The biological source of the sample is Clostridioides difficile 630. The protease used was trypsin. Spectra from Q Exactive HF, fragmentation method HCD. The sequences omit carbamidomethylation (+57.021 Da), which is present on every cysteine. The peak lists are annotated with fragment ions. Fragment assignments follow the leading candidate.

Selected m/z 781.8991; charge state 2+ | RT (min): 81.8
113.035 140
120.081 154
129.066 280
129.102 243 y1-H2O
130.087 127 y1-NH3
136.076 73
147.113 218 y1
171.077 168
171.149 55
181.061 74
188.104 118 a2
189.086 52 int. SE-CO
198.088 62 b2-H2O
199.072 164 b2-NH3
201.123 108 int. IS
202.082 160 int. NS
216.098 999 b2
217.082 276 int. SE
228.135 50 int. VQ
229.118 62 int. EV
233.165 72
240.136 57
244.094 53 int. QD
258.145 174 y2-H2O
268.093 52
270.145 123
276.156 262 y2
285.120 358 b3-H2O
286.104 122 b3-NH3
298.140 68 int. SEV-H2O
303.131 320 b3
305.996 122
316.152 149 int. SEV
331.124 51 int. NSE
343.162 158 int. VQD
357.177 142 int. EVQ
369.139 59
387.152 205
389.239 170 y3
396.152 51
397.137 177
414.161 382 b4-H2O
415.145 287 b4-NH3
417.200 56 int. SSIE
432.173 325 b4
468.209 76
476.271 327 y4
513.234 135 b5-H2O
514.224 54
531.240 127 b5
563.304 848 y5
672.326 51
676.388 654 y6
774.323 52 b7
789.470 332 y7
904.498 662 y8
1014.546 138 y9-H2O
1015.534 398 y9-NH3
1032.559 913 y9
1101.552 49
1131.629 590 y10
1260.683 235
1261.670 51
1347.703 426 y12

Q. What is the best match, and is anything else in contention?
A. TNSEVQDIISSIEK [99%]

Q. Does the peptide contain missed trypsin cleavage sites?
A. Missed sites: 0.

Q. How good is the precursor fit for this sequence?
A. Theoretical m/z 781.8990; mass error +0.1 ppm.

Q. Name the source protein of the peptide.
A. Peptidase, M16 family (CD630_26610, Q182Z5), residues 385 to 398.